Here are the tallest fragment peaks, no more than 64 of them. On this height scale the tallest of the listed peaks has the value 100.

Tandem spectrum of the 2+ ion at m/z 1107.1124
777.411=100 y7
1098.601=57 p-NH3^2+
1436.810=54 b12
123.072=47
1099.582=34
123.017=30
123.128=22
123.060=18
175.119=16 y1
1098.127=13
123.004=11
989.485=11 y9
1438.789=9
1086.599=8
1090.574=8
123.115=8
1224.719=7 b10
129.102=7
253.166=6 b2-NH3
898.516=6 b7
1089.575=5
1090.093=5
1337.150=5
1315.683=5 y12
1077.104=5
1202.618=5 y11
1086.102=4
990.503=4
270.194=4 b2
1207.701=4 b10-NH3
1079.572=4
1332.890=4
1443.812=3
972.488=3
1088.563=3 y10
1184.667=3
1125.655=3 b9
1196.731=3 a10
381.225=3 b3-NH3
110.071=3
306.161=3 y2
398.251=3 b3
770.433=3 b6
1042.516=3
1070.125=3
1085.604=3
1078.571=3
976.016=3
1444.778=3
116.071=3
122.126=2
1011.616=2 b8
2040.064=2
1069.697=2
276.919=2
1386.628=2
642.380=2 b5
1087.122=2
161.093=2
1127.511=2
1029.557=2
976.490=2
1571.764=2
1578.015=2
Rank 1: LRQIMQKLNVPDGMGIIMR (confident, 99%)
Mods: none
Intensity explained: 49%
Backbone bonds with an ion: 11 of 18
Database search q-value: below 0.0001
Measured neutral mass: 2212.210 Da
Order not fixed by the main ion series: L1-R2, I4-M5, P11-D12, G13-I17

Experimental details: The sample was taken from Akkermansia muciniphila ATCC BAA-835. Experimental condition: strain: MucT (ATCC BAA-835); material: cells; medium: basal medium; treatment: vehicle control; time: 21 h. Protease for the digest: trypsin. Mass spectrometer Orbitrap Exploris 480, fragmentation HCD.